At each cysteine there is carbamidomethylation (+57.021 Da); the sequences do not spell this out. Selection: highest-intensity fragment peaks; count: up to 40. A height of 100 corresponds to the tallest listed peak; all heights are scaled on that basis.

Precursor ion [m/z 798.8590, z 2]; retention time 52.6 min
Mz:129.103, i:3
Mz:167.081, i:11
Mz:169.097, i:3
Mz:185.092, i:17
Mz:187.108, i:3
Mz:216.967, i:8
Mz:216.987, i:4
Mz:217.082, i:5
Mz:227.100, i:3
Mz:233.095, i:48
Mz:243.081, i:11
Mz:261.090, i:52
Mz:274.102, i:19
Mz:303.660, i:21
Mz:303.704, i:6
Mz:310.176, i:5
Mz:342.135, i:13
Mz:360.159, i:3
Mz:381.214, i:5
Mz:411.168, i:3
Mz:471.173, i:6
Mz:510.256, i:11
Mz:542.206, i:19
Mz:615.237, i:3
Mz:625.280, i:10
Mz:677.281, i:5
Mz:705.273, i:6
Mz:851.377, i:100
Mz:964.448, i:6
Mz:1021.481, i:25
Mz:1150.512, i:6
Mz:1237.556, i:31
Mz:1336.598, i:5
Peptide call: EMVSEGLPEDEAYK, 99%
Modified residues: none
Chemical formula: C68H105N15O27S
Theoretical neutral mass: 1595.7025 Da
Error: +0.6 ppm
Share of listed intensity explained: 79%
Cleavages seen: 9 of 13
Protein: Malolactic enzyme (IGS65_008360, A0AAX1K1Q5)
Protein positions: 305-318
Observed mass: 1595.703 Da
Fragment annotation: y1-18 (129.103); VS-18 internal (169.097); VS internal (187.108); SE internal (217.082); PE internal (227.100); a2 (233.095); b2-18 (243.081); b2 (261.090); SEG internal (274.102); y2 (310.176); b3 (360.159); y3 (381.214); PEDE internal (471.173); y4 (510.256); PEDEA internal (542.206); b6-18 (615.237); y5 (625.280); PEDEAY internal (705.273); y7 (851.377); y9 (1021.481); y10 (1150.512); y11 (1237.556)

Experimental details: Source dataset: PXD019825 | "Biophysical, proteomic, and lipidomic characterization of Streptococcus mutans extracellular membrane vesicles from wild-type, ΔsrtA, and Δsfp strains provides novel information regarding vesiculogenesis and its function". The sample was sourced from Streptococcus mutans serotype C. Conditions of this sample: material: cytoplasmic membrane; medium: Terleckyj defined medium; genotype: wild type. Enzymatic digestion was performed using trypsin. These spectra were measured on Q Exactive HF.